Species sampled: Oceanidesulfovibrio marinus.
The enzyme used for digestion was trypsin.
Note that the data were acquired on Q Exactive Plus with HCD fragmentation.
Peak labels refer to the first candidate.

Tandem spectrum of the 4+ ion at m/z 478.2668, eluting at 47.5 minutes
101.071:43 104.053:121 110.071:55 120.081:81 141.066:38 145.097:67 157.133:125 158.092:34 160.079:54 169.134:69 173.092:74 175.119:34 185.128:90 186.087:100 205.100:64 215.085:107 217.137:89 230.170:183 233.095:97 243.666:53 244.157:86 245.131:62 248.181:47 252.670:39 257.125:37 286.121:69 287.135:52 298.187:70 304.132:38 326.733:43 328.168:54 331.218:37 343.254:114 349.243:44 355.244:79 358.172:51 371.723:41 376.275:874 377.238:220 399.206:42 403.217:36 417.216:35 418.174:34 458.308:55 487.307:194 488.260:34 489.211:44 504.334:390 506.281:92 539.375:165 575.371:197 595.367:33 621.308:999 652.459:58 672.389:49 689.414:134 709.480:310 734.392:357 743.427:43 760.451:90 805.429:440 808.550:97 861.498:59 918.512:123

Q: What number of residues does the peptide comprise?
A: It has 13 residues.

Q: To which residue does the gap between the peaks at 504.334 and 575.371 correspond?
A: The gap comes to 71.037. The residue that fits is alanine (A), residue mass 71.037.

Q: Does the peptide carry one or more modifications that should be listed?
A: Yes, specifically a TMT 6/10/11-plex tag on the N-terminus and a TMT 6/10/11-plex tag on K13.

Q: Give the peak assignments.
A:
- 376.275: y1
- 504.334: y2
- 252.670: y2^2+
- 575.371: y3
- 689.414: y4
- 760.451: y5
- 861.498: y6
- 377.238: b1
- 506.281: b2
- 621.308: b3
- 734.392: b4
- 805.429: b5
- 918.512: b6
- 487.307: y2-NH3
- 244.157: y2-NH3^2+
- 672.389: y4-NH3
- 743.427: y5-NH3
- 488.260: y7-NH3^2+
- 349.243: a1
- 145.097: internal TA-CO
- 157.133: internal IA-CO
- 158.092: internal AN-CO
- 173.092: internal TA
- 185.128: internal IA
- 186.087: internal AN
- 205.100: internal MT-CO
- 215.085: internal MT-H2O
- 217.137: internal IM-CO
- 233.095: internal MT
- 245.131: internal IM
- 257.125: internal ANA
- 286.121: internal MTA-H2O
- 287.135: internal TAN
- 304.132: internal MTA
- 358.172: internal TANA
- 417.216: internal AIMT
- 418.174: internal MTAN
- 101.071: Imm-Q
- 104.053: Imm-M
- 120.081: Imm-F
- 230.170: cleaved tag

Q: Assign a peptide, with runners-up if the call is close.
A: {"(tmt)-FEDIAIMTANAQK(tmt)": "99%"}